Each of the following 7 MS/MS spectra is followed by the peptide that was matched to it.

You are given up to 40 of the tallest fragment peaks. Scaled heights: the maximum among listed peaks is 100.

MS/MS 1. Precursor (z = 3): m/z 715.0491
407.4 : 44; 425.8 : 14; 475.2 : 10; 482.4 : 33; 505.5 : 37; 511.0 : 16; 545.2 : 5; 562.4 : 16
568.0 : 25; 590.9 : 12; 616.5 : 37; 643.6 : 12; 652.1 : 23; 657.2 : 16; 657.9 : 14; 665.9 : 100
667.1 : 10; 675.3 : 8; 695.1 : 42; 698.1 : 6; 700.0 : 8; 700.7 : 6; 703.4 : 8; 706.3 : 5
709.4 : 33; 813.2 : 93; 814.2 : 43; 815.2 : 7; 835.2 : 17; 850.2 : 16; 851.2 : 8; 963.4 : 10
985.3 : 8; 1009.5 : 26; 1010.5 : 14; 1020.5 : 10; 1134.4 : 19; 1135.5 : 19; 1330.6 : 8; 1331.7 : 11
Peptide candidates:
1. [TMT6plex]-LEC[Carbamidomethyl]FALGNPVPQINWR (0.90)
Assigned peaks: y6^2 = 407.4 | b5^2 = 425.8 | y3 = 475.2 | b6^2 = 482.4 | y8^2 = 505.5 | y9^2 = 562.4 | b8^2 = 568.0 | y10^2 = 590.9 | b9^2 = 616.5 | b10^2 = 665.9 | y5-H2O = 698.1 | y6 = 813.2 | y6 13C = 814.2 | b13^2 = 835.2 | b5 = 850.2 | b5 13C = 851.2 | b6 = 963.4 | b15^2 = 985.3 | y8 = 1009.5 | y8 13C = 1010.5 | b7 = 1020.5 | b8 = 1134.4 | b10 = 1330.6

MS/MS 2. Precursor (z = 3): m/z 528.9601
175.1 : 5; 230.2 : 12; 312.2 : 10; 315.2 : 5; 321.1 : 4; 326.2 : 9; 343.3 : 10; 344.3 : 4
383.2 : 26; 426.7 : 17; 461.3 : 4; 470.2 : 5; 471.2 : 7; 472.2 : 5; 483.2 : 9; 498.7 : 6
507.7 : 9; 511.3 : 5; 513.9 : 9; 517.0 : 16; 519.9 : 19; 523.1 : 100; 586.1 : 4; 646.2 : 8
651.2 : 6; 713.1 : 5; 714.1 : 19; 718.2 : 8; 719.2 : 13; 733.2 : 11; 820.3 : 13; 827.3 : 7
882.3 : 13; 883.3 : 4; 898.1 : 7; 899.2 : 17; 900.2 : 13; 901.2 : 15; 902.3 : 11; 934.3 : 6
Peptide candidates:
1. [TMT6plex]-VQGHNSSGTLSIR (0.99)
Assigned peaks: y1 = 175.1 | b4^2 = 326.2 | b5^2 = 383.2 | b6^2 = 426.7 | b7-H2O^2 = 461.3 | y4-NH3 = 471.2 | b8^2 = 498.7 | b3 = 513.9 | p-H2O^3 = 523.1 | y6 = 646.2 | b4 = 651.2 | y7 = 733.2 | y8 = 820.3 | y9 = 934.3

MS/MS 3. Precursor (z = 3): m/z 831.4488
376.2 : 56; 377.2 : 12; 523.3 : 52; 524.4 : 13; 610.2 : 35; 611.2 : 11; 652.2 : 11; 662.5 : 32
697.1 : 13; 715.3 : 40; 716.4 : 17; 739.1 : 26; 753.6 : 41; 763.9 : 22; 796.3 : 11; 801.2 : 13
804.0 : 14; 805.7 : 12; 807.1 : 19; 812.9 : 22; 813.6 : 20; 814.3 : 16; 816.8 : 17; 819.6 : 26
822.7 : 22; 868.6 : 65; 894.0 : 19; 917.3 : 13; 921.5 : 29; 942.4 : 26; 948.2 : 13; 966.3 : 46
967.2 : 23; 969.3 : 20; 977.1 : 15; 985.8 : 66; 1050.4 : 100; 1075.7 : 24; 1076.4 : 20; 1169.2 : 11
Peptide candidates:
1. [TMT6plex]-GPPEVEGAPLFSLTEESFK[TMT6plex] (0.99)
Assigned peaks: y1 = 376.2 | y1 13C = 377.2 | y2 = 523.3 | y2 13C = 524.4 | y3 or b4 = 610.2 | b11^2 = 662.5 | y10^2 = 715.3 | y4 = 739.1 | b13-H2O^2 = 753.6 | y11^2 = 763.9 | b14-H2O^2 = 804.0 | b14^2 = 812.9 | b15-H2O^2 or y5 = 868.6 | y15^2 or b16^2 = 942.4 | b8 = 966.3 | b8 13C = 967.2 | y6 = 969.3 | b17^2 = 985.8

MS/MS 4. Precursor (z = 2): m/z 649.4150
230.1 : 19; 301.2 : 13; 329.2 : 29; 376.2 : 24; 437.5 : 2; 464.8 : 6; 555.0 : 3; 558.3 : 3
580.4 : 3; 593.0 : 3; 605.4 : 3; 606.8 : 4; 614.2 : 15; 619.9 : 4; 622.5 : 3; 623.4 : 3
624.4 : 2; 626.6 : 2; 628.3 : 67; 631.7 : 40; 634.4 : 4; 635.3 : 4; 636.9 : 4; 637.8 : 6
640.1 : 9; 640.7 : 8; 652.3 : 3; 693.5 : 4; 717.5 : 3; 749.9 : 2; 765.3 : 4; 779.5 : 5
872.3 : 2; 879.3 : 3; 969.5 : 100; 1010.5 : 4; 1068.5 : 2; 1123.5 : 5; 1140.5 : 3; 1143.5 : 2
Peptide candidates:
1. [TMT6plex]-VPLILNMIR (0.99)
Assigned peaks: a1 = 301.2 | b1 = 329.2 | b4-H2O = 634.4 | p-H2O^2 = 640.1 | b4 = 652.3 | b5 = 765.3 | y7 = 872.3 | y8 = 969.5 | b7 = 1010.5 | b8 = 1123.5

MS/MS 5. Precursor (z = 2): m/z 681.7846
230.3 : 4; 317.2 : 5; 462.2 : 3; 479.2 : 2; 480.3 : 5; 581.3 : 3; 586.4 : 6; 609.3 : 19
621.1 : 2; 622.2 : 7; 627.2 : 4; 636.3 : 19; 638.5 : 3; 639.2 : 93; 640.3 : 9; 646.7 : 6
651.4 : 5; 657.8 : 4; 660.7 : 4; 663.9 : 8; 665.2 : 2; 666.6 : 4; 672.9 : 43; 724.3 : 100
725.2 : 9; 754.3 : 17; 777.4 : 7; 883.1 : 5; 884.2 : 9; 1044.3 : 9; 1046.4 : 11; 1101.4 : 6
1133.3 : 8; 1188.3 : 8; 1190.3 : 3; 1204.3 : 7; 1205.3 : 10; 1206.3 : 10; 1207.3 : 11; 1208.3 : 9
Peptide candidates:
1. [TMT6plex]-SYEDC[Carbamidomethyl]C[Carbamidomethyl]GSR (0.99)
Assigned peaks: b1 = 317.2 | y4 = 479.2 | b2 = 480.3 | a3 = 581.3 | b3 = 609.3 | y5-H2O = 621.1 | y5-NH3 = 622.2 | y5 = 639.2 | y5 13C = 640.3 | p-H2O^2 = 672.9 | b4 = 724.3 | b4 13C = 725.2 | y6 = 754.3 | y7 = 883.1 | b5 = 884.2 | b6 = 1044.3 | y8 = 1046.4 | b7 = 1101.4 | b8 = 1188.3

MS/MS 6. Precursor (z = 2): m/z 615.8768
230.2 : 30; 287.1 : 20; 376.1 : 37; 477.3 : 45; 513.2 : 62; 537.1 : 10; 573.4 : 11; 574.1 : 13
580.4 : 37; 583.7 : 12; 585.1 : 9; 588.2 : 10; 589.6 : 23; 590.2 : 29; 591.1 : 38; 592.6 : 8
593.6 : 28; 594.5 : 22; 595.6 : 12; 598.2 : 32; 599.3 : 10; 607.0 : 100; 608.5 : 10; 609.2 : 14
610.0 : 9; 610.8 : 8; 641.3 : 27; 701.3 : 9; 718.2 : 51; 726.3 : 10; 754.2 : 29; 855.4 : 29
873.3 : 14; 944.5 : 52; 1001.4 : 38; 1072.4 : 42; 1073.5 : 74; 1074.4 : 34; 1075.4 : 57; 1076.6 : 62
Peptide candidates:
1. [TMT6plex]-GPEQLTK[TMT6plex] (0.99)
Assigned peaks: b1 = 287.1 | y1 = 376.1 | y2 = 477.3 | b3 = 513.2 | y3-NH3 = 573.4 | y3 = 590.2 | p-H2O^2 = 607.0 | b4 = 641.3 | y4-NH3 = 701.3 | y4 = 718.2 | b5 = 754.2 | b6 = 855.4 | y6 = 944.5

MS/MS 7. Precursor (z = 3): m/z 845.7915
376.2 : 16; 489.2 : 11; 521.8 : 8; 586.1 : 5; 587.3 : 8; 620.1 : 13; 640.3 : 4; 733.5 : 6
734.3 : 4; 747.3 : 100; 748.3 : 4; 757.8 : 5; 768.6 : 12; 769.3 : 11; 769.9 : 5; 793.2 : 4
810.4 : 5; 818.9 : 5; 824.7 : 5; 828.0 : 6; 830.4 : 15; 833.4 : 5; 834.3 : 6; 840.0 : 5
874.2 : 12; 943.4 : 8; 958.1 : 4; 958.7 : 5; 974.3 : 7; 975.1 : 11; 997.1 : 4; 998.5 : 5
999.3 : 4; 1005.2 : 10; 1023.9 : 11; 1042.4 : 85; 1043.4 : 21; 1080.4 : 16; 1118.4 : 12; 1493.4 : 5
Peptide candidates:
1. [TMT6plex]-IMQLLDVPPGEESGGYMIK[TMT6plex] (0.90)
Assigned peaks: y1 = 376.2 | y2 = 489.2 | y3 = 620.1 | y12^2 = 747.3 | b5-H2O = 810.4 | b6 = 943.4 | b17^2 = 1023.9 | b7 = 1042.4 | b7 13C = 1043.4 | b18^2 = 1080.4

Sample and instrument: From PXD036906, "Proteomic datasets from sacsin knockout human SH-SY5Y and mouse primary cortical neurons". Source species: Mus musculus. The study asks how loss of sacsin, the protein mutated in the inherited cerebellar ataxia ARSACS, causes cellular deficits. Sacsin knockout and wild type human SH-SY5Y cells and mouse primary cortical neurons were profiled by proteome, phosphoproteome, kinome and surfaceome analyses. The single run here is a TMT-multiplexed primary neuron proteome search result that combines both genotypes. Proteolysis: trypsin. The spectra were recorded with CID fragmentation. Expect fragment mass errors of up to 0.5 m/z.